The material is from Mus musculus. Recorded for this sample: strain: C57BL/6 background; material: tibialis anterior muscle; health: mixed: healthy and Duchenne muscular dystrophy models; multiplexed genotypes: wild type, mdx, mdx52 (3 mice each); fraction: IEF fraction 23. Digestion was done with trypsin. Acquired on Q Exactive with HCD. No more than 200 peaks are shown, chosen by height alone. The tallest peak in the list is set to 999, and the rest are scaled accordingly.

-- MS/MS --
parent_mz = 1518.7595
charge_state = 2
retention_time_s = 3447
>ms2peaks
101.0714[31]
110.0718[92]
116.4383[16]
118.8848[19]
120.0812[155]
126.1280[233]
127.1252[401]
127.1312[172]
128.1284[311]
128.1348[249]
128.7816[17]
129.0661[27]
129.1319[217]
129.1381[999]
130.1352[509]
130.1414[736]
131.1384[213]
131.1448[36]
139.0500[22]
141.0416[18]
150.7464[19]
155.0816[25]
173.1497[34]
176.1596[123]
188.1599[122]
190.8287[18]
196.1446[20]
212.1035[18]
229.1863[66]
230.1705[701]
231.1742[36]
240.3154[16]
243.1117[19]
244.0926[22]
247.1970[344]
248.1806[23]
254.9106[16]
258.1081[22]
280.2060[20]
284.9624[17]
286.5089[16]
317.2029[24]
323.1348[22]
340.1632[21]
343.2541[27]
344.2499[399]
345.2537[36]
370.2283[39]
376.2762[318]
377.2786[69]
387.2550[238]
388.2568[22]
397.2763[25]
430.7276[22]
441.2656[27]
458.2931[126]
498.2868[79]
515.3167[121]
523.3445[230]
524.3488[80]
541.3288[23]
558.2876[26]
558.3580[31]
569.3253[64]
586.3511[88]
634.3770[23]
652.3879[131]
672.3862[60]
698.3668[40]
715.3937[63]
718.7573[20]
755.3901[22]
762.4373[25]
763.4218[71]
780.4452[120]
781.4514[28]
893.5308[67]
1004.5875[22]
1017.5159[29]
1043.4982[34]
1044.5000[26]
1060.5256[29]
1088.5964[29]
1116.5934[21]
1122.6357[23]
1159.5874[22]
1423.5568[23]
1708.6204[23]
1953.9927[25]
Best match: (tmt)-R(cit)AGAEGSSNVFSMFDQTQIQEFK(tmt)
Confidence: 90%
Alternatives: -
Precursor mass error: -0.7 ppm; Matched intensity: 78%; Backbone bonds with an ion: 13 of 22; Source protein: Myosin regulatory light chain 11 (Myl11, P97457); Protein's organism: Mus musculus; Observed mass: 3035.504 Da; Order not fixed by the main ion series: G6-N9, F11-Q16, T17-Q18
Labelled peaks: {"101.0714": "Q immonium", "120.0812": "F immonium", "126.1280": "tag reporter", "127.1252": "tag reporter", "127.1312": "tag reporter", "128.1284": "tag reporter", "128.1348": "tag reporter", "129.0661": "internal AG", "129.1319": "tag reporter", "129.1381": "tag reporter", "130.1352": "tag reporter", "130.1414": "tag reporter", "131.1384": "tag reporter", "131.1448": "tag reporter", "230.1705": "whole tag", "231.1742": "whole tag iso1", "244.0926": "internal DQ", "258.1081": "internal QE", "376.2762": "y1", "377.2786": "y1 iso1", "387.2550": "b1", "388.2568": "b1 iso1", "441.2656": "b2-NH3", "458.2931": "b2", "498.2868": "b3-NH3", "515.3167": "b3", "523.3445": "y2", "524.3488": "y2 iso1", "558.3580": "a4", "569.3253": "b4-NH3", "586.3511": "b4", "634.3770": "y3-H2O", "652.3879": "y3", "698.3668": "b5-NH3", "715.3937": "b5", "755.3901": "b6-NH3", "762.4373": "y4-H2O", "763.4218": "y4-NH3", "780.4452": "y4", "781.4514": "y4 iso1", "893.5308": "y5", "1043.4982": "b9-NH3", "1044.5000": "b9-NH3 iso1", "1060.5256": "b9", "1122.6357": "y7", "1159.5874": "b10"}